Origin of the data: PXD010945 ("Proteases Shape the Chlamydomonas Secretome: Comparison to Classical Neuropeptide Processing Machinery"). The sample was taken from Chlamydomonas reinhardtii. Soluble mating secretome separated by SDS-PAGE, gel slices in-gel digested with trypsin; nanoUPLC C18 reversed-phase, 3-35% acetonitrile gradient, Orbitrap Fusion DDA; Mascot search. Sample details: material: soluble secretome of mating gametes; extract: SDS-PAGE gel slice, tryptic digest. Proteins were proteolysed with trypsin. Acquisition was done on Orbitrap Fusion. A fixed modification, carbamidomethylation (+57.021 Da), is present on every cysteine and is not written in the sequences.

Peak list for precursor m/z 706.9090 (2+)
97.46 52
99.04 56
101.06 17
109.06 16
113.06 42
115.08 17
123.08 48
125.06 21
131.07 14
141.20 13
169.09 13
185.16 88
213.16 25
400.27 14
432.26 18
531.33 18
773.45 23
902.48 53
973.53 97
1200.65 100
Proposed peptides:
* LVGGLAEELVGLSR (0.90)
Formula: C62H109N17O20 | Theoretical neutral mass: 1411.8035 Da | Mass error: -0.0 ppm | Cleavages seen: 6 of 13 | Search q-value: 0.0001 | Protein: phosphoglucomutase (alpha-D-glucose-1,6-bisphosphate-dependent) (CHLRE_01g012600v5, A0A2K3E5M7) | Residues: 639-652
Peak assignments: {"a2": 185.16, "b2": 213.16, "y4": 432.26, "y5": 531.33, "y7": 773.45, "y8": 902.48, "y9": 973.53, "y12": 1200.65}